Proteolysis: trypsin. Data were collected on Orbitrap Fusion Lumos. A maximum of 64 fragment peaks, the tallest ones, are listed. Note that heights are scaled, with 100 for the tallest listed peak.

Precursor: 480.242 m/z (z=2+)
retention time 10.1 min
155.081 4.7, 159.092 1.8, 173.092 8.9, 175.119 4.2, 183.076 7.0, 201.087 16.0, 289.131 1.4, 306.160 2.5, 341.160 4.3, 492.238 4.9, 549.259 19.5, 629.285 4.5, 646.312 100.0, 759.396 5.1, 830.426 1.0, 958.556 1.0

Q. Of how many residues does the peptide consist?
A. 8 residues.

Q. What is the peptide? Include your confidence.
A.
#1 EALPGWMR: high, 99%

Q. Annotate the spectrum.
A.
mz,ion
175.119,y1
306.160,y2
492.238,y3
549.259,y4
646.312,y5
759.396,y6
830.426,y7
201.087,b2
289.131,y2-NH3
629.285,y5-NH3
183.076,b2-H2O
173.092,a2
155.081,int PG
341.160,int PGW
159.092,Imm-W

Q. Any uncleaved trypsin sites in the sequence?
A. None were missed.